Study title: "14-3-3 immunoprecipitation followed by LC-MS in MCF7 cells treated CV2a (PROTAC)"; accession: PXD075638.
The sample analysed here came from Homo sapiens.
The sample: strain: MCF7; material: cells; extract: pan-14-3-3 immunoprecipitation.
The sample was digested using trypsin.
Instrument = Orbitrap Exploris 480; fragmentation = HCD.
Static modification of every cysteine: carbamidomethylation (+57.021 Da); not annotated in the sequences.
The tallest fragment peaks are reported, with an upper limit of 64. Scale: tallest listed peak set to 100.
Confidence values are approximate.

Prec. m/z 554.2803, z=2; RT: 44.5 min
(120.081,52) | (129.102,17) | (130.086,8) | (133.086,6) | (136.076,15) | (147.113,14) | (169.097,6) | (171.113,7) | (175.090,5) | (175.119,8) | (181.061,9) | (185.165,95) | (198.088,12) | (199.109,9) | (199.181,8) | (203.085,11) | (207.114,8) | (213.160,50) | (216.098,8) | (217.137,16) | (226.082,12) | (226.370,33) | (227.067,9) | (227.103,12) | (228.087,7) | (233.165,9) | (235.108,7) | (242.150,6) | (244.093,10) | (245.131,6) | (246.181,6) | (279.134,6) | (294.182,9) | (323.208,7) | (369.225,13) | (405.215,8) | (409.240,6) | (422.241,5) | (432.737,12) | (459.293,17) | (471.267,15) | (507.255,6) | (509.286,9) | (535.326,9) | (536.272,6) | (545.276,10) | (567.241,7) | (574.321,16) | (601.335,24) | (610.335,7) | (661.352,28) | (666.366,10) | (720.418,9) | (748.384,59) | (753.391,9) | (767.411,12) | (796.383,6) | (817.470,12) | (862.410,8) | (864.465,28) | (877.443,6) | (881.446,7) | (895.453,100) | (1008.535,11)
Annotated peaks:
ion	m/z
imm(F)	120.08
y1-H2O	129.10
y1-NH3	130.09
y1	147.11
a2	216.10
b2-H2O	226.08
b2-NH3	227.07
b2	244.09
y2	294.18
y3-NH3	405.22
y3	422.24
y7++	432.74
y4	535.33
prec-H2O++	545.28
y5	666.37
y6	767.41
y7	864.47
ID: QDPTMLQFK
Match confidence: 0.99
Chemical formula: C49H78N12O15S
Theoretical neutral mass: 1106.5430 Da
Cleavages seen: 7 of 8
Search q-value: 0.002
Protein match: Cingulin (CGN, Q9P2M7)
Protein's organism: Homo sapiens
Measured neutral mass: 1106.546 Da
Peptide ends: one end was not made by the enzyme